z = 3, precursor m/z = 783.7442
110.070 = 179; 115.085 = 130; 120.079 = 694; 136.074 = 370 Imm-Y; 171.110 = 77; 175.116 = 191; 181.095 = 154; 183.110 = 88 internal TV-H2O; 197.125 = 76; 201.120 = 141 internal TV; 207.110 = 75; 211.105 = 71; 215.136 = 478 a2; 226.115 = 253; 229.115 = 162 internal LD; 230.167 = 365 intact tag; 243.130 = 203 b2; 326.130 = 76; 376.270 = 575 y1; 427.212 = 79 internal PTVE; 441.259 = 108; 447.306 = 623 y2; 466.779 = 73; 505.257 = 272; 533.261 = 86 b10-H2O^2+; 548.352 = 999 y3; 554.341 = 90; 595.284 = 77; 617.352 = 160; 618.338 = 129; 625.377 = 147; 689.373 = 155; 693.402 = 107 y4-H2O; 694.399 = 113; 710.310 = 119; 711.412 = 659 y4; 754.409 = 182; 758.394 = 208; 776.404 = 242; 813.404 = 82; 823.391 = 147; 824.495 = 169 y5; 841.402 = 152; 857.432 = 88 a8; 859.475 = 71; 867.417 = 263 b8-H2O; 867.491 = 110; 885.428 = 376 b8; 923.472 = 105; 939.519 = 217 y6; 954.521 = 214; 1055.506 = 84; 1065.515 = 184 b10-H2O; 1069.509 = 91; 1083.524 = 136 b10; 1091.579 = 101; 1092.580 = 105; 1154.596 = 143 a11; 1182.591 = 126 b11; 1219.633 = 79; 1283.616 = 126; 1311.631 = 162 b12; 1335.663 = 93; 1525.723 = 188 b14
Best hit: EILDSRGNPTVEVDLYTAK[TMT6plex] (confidence 99%)
PTMs: a TMT 6/10/11-plex tag on K19 | Chemical formula: C100[13C]4H170N25[15N]O35 | Monoisotopic mass: 2348.2426 Da | Observed mass: 2348.211 Da

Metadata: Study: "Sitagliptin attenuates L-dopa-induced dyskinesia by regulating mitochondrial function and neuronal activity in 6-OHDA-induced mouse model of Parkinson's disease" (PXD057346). The sample under study is from Mus musculus. Conditions of this sample: run type: fraction series; material: striatum; mixed conditions: vehicle + L-dopa and sitagliptin + L-dopa; fraction: fraction 09. Peptides were produced with trypsin as the protease. Fragmentation: HCD; instrument: Orbitrap Exploris 240.